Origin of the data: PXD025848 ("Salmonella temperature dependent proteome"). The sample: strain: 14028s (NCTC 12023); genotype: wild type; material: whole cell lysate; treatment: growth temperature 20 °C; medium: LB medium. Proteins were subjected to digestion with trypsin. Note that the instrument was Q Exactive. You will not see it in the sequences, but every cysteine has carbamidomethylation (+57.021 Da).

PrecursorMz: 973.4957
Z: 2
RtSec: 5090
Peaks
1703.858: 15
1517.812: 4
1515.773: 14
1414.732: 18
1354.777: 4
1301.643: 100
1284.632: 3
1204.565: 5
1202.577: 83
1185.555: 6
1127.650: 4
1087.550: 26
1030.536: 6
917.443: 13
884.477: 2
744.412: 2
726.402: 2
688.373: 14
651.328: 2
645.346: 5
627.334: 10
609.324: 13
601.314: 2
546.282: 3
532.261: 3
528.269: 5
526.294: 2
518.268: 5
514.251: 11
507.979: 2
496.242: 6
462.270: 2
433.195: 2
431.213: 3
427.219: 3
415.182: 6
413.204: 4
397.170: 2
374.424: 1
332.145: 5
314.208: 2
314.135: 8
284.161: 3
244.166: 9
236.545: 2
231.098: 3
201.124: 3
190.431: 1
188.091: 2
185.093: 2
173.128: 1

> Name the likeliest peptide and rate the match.
VTTETIVN[Deamidated]GINDGLRSQQ
Confidence: very high

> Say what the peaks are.
a2+ = 173.128, b2+ = 201.124, internal TE = 231.098, b3-H2O+ = 284.161, internal TTE-H2O = 314.135, internal TIV = 314.208, internal TTE = 332.145, b4-H2O+ = 413.204, b4+ = 431.213, internal TTET = 433.195, b5-H2O+ = 514.251, y4+ = 518.268, b5+ = 532.261, b6-H2O+ = 627.334, b6+ = 645.346, y12++ = 651.328, y6+ = 688.373, b7-H2O+ = 726.402, b7+ = 744.412, y8+ = 917.443, y9+ = 1030.536, y10+ = 1087.550, y11-NH3+ = 1185.555, y11+ = 1202.577, y12-NH3+ = 1284.632, y12+ = 1301.643, y13+ = 1414.732, y14+ = 1515.773